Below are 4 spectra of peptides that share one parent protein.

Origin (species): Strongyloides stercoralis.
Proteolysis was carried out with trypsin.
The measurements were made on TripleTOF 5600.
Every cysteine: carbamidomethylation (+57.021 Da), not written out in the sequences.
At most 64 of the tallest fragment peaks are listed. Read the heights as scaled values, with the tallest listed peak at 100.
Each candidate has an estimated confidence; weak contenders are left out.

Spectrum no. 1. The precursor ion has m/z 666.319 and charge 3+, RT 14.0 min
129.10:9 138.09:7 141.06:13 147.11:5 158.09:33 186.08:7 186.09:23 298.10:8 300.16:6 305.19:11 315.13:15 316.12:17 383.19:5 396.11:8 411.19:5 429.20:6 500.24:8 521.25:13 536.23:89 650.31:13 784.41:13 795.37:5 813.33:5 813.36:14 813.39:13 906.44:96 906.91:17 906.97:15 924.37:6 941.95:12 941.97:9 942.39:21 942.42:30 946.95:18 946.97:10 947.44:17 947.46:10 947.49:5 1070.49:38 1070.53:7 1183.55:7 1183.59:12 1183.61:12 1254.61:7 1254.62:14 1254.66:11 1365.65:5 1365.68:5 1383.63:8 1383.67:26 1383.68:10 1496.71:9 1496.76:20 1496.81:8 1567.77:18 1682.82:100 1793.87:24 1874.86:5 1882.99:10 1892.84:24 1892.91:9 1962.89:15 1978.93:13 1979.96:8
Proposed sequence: NAEDAIEALKEYESESAK
ID confidence: firm, 99%
Close rivals: none found
Peak annotations: {"y_1-H2O": 129.10, "y_1": 147.11, "a_2": 158.09, "b_2": 186.09, "b_3-NH3": 298.10, "internal DAI": 300.16, "y_3": 305.19, "b_3": 315.13, "internal EDAI": 429.20, "y_5": 521.25, "y_6": 650.31, "y_7": 813.36, "y_16^2": 906.44, "y_17^2": 941.95, "y_8": 942.42, "y_9": 1070.49, "y_10": 1183.59, "y_11": 1254.62, "y_12-H2O": 1365.65, "y_12": 1383.67, "y_13": 1496.76, "y_14": 1567.77, "y_15": 1682.82, "y_16-H2O": 1793.87}

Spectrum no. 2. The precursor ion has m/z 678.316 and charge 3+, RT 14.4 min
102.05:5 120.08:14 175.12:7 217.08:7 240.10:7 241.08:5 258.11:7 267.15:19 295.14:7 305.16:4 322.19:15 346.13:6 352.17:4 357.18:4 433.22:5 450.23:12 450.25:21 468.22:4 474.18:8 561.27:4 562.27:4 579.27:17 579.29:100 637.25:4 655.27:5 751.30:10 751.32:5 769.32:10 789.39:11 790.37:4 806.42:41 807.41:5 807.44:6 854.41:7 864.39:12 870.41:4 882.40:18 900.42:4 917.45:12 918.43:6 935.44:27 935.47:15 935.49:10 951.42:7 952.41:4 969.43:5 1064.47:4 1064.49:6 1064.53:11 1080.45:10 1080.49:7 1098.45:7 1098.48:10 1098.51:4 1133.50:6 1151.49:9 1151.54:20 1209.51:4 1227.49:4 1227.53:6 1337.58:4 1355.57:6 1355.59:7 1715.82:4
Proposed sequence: FFGTSDGGLSEEQVEQFR
ID confidence: firm, 99%
Close rivals: none found
Peak annotations: {"Imm-E": 102.05, "Imm-F": 120.08, "y_1": 175.12, "internal SE": 217.08, "internal EQ-H2O": 240.10, "internal EQ": 258.11, "a_2": 267.15, "b_2": 295.14, "y_2-NH3": 305.16, "y_2": 322.19, "b_3": 352.17, "internal EQV": 357.18, "y_3-NH3": 433.22, "y_3": 450.25, "internal SEEQ": 474.18, "y_4-H2O": 561.27, "y_4-NH3": 562.27, "y_4": 579.29, "b_6": 655.27, "b_8-H2O": 751.30, "b_8": 769.32, "y_6-NH3": 789.39, "y_6": 806.42, "a_9": 854.41, "b_9-H2O": 864.39, "b_9": 882.40, "y_7-H2O": 917.45, "y_7-NH3": 918.43, "y_7": 935.47, "b_10-H2O": 951.42, "b_10": 969.43, "y_8": 1064.49, "b_11-H2O": 1080.45, "b_11": 1098.48, "y_9": 1151.54, "b_12-H2O": 1209.51, "b_12": 1227.53, "b_13-H2O": 1337.58, "b_13": 1355.57}

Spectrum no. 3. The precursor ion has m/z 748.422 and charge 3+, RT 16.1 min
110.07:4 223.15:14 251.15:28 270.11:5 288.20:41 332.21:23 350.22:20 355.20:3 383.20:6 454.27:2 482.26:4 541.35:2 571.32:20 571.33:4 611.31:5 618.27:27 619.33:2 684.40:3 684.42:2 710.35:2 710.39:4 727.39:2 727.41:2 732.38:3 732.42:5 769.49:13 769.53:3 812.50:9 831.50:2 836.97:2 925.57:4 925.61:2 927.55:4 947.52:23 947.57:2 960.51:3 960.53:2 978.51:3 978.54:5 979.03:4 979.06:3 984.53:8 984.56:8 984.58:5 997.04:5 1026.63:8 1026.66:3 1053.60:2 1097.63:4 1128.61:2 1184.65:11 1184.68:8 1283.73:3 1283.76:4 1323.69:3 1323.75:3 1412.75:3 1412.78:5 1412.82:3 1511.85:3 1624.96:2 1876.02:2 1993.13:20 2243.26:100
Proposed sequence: HLVPGDLVEVSIGDKIPADIR
ID confidence: firm, 99%
Close rivals: none found
Peak annotations: {"Imm-H": 110.07, "a_2": 223.15, "b_2": 251.15, "y_2": 288.20, "b_3-H2O": 332.21, "b_3": 350.22, "internal PGDL": 383.20, "internal PGDLV": 482.26, "y_5": 571.32, "internal PGDLVE": 611.31, "b_6": 619.33, "y_6": 684.40, "b_7": 732.42, "y_7": 812.50, "b_16^2": 836.97, "y_18^2": 947.52, "b_9": 960.51, "b_19^2": 978.54, "y_9": 984.56, "y_19^2": 997.04, "y_20^2": 1053.60, "y_10": 1097.63, "b_11-H2O": 1128.61, "y_11": 1184.68, "y_12": 1283.73, "y_13": 1412.78, "y_14": 1511.85, "y_15": 1624.96, "y_18-H2O": 1876.02, "y_19": 1993.13}

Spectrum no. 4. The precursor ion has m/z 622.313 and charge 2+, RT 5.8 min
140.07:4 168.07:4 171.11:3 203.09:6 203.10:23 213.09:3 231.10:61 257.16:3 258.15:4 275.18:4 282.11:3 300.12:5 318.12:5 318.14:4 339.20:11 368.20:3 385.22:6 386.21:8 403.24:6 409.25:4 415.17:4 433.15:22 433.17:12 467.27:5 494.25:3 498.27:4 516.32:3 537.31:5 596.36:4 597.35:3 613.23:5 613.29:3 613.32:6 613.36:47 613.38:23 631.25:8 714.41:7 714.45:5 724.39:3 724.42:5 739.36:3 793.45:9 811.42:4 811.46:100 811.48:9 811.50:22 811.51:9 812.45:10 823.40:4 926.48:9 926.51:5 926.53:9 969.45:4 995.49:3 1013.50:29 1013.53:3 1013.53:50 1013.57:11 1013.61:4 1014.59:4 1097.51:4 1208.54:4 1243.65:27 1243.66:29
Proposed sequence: TESDPTPLQQK
ID confidence: firm, 99%
Close rivals: none found
Peak annotations: {"a_2": 203.10, "b_2": 231.10, "y_2-H2O": 257.16, "b_3-H2O": 300.12, "internal PLQ": 339.20, "y_3-H2O": 385.22, "y_3-NH3": 386.21, "y_3": 403.24, "b_4": 433.15, "y_9-H2O^2": 498.27, "y_4": 516.32, "b_6-H2O": 613.23, "precursor-H2O^2": 613.32, "y_5": 613.36, "b_6": 631.25, "y_6": 714.41, "y_7-H2O": 793.45, "y_7": 811.46, "b_8-H2O": 823.40, "y_8": 926.51, "b_9": 969.45, "y_9": 1013.53, "b_10": 1097.51}

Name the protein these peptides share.
Calcium-transporting ATPase (A0A0K0E519).

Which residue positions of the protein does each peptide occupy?
FFGTSDGGLSEEQVEQFR (15-32), NAEDAIEALKEYESESAK (113-130), HLVPGDLVEVSIGDKIPADIR (146-166), TESDPTPLQQK (244-254).

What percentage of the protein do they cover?
Coverage by residue: 68 of 1007 (7%).